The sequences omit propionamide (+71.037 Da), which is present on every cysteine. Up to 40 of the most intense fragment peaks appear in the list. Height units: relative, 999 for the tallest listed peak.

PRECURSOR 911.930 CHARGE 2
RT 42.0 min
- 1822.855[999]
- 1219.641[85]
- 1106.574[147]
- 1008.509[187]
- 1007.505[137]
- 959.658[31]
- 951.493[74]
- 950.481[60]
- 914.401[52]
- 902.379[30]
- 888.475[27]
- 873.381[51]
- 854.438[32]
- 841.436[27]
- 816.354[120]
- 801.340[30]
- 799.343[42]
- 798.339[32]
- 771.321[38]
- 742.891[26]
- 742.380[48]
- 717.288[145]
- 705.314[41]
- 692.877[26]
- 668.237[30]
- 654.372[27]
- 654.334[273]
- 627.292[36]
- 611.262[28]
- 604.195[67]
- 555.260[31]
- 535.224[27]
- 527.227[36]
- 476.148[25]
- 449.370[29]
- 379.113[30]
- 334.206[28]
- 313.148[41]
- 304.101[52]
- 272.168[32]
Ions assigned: int. QPS at 313.15; b4 at 476.15; b5 at 604.20; y5 at 654.33; b6 at 717.29; b7-H2O at 798.34; b7 at 816.35; b8 at 873.38; y8 at 950.48; y9 at 1007.51; y10 at 1106.57; y11 at 1219.64; parent at 1822.86
Candidates:
- GDECQLVGPAQPSHWK, 90%
Modified residues: only the fixed ones | Calculated mass: 1821.8468 Da | Explained intensity: 67% | Backbone bonds with an ion: 6 of 15 | Protein match: Plectin (PLEC, Q15149) | Residues: 962-977 | Protein's organism: Homo sapiens | Observed mass: 1821.845 Da

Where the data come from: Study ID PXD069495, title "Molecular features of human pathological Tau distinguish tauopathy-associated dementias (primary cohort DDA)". Biological source: Homo sapiens. Recorded for this sample: material: cerebral cortex; clinical group: Alzheimer disease; extract: sarkosyl-insoluble fraction. The digesting enzyme was trypsin. The spectra were recorded on timsTOF Pro.